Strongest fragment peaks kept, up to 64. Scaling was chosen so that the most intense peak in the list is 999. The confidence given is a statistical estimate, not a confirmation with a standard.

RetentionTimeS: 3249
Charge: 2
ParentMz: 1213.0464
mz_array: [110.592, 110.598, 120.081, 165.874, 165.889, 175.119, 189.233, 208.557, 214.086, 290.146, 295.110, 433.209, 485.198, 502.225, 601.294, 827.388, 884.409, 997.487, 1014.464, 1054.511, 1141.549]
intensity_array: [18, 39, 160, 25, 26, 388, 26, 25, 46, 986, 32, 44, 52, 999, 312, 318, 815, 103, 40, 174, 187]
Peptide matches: {"GLFDFM[+15.9949]LEDEASGIGPEVPDDR": "90%"}
Molecular formula: C105H157N25O39S | Theoretical neutral mass: 2424.0791 Da | Matched intensity: 95% | Backbone bonds with an ion: 10 of 21 | Protein: Decorin (DCN, P07585) | Protein positions: 23-44
Labelled peaks:
y4: 502.225
y2: 290.146
y8: 884.409
y1: 175.119
y7: 827.388
y5: 601.294
y11: 1141.549
y10: 1054.511
Imm-F: 120.081
y9: 997.487
y4-NH3: 485.198
b4: 433.209
int FM[+15.9949]: 295.110

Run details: The sample analysed here came from Homo sapiens. Digested with trypsin. Precursors were fragmented using HCD.